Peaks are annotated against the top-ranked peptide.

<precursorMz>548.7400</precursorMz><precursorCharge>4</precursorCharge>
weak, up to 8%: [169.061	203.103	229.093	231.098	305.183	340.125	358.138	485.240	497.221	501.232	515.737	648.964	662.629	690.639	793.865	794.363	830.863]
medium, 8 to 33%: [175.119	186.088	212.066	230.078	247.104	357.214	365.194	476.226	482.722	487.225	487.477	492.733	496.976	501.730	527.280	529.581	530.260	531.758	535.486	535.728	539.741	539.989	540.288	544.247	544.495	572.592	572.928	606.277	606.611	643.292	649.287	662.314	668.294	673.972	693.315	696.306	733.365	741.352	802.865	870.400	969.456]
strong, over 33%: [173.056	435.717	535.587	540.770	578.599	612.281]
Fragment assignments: 612.281 (y15+++); 578.599 (y14+++); 535.587 (y13+++); 173.056 (b2+); 175.119 (y1+); 230.078 (b3+); 212.066 (b3-H2O+); 673.972 (y17+++); 544.495 (parent-H2O++++ M+1); 544.247 (parent-H2O++++); 794.363 (y13-NH3++); 358.138 (b4+); 340.125 (b4-H2O+); 793.865 (y13-H2O++)
First choice: DGGQTESNEEGKENRDRDR
Confidence: 0.90
Formula: C82H134N32O39; Theoretical neutral mass: 2190.9486 Da; Mass error: -8.1 ppm; Intensity explained: 33%; Bonds covered: 6 of 18; Protein match: Ubiquitin-associated protein 2-like (UBAP2L, Q14157); Organism: Homo sapiens; Precursor neutral mass: 2190.931 Da

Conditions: The sample was taken from Homo sapiens. Experimental condition: material: glioblastoma cell line cells. Precursors were fragmented using HCD.